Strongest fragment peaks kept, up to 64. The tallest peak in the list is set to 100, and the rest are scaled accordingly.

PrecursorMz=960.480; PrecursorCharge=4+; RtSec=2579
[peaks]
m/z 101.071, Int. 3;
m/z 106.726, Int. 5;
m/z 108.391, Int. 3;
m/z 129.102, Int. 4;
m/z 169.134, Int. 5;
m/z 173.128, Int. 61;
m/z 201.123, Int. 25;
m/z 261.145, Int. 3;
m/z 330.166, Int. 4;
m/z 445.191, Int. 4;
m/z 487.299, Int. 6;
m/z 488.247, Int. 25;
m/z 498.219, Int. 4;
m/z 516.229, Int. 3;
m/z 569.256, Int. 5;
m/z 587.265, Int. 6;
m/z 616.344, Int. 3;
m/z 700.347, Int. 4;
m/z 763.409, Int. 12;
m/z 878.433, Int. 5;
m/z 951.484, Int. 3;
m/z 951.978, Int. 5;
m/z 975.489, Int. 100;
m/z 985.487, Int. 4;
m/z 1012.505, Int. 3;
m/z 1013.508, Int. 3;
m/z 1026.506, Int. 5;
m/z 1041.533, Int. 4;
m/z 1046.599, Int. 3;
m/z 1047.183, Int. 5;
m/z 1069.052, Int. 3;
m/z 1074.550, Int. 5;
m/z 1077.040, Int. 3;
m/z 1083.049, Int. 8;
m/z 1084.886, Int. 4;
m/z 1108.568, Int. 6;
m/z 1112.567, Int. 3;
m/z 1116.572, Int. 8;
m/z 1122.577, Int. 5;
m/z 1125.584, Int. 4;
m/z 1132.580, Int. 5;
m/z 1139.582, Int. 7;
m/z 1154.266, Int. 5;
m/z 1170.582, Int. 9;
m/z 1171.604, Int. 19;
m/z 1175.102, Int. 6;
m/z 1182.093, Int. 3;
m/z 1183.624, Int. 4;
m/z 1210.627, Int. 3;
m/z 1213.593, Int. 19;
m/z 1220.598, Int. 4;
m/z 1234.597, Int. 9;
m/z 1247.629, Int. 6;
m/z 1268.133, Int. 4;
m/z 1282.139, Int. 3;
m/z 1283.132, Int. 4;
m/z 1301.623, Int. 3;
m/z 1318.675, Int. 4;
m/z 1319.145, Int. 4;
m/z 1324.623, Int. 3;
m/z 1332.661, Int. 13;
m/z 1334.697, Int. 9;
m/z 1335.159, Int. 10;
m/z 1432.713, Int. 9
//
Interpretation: TVEDAAILLQAISGHDRKDSTSANC(pam)PVPDFEAALGR
ID confidence: 35%
Neutral mass: 3837.891 Da
Fragment ions: 487.30 is y5+ | 616.34 is y6+ | 763.41 is y7+ | 878.43 is y8+ | 975.49 is y9+ | 488.25 is y9++ | 1074.55 is y10+ | 1171.60 is y11+ | 1047.18 is y29+++ | 1084.89 is y30+++ | 1108.57 is y31+++ | 1170.58 is y33+++ | 1213.59 is y34+++ | 201.12 is b2+ | 330.17 is b3+ | 445.19 is b4+ | 516.23 is b5+ | 587.27 is b6+ | 700.35 is b7+ | 1247.63 is b24++ | 1432.71 is b27++ | 498.22 is b5-H2O+ | 569.26 is b6-H2O+ | 1182.09 is b23-NH3++ | 173.13 is a2+ | 101.07 is imm Q

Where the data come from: The biological material was derived from Akkermansia muciniphila ATCC BAA-835. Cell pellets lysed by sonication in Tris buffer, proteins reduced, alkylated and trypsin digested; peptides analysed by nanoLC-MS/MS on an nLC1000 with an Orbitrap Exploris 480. Sample details: strain: MucT (ATCC BAA-835); material: cells; medium: basal medium; treatment: vehicle control; time: 21 h. Protease: trypsin. The spectra come from Orbitrap Exploris 480, and fragmentation was by HCD.